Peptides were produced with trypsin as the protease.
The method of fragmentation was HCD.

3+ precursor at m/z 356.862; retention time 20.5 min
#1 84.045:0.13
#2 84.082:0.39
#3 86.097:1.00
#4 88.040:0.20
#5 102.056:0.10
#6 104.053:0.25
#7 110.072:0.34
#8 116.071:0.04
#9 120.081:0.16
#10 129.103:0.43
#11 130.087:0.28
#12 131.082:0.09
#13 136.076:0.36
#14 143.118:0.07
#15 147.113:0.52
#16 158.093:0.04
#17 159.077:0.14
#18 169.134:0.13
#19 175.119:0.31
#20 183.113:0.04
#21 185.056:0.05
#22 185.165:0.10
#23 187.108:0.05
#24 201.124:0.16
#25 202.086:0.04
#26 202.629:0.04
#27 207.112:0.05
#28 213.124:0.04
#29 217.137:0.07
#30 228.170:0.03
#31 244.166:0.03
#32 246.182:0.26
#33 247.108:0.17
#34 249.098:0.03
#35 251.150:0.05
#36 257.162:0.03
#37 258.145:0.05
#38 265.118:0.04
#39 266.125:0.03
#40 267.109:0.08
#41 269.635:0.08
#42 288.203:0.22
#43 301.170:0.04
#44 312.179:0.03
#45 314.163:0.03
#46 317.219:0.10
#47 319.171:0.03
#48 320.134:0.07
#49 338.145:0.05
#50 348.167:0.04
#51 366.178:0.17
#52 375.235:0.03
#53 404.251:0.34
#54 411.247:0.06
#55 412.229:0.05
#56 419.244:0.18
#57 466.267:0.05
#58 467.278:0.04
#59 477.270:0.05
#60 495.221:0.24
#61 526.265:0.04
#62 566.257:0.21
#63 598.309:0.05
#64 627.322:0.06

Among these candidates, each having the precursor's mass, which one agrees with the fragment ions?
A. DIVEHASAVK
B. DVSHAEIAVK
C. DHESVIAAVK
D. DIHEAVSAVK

DIHEAVSAVK, candidate D. Compare the matched b and y ions: 6 for A, 5 for B, 4 for C and 9 for D.

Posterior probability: 99%
Peak identities: immonium L/I = 86.097 | y1 = 147.113 | y1-18 = 129.103 | immonium K-17 = 84.082 | immonium H = 110.072 | y4 = 404.251 | y1-17 = 130.087 | y2 = 246.182 | b4 = 495.221 | b5 = 566.257 | a1 = 88.040 | b3 = 366.178 | a2 = 201.124 | int. SA = 159.077 | immonium E-18 = 84.045 | immonium E = 102.056 | y3 = 317.219 | int. SA-28 = 131.082 | int. HE = 267.109 | int. HEA-18 = 320.134 | y9^2+ = 477.270 | int. IH = 251.150 | int. VS = 187.108 | int. HEA = 338.145 | int. AVS = 258.145 | b3-18 = 348.167 | y4^2+ = 202.629 | y2-18 = 228.170 | int. HE-18 = 249.098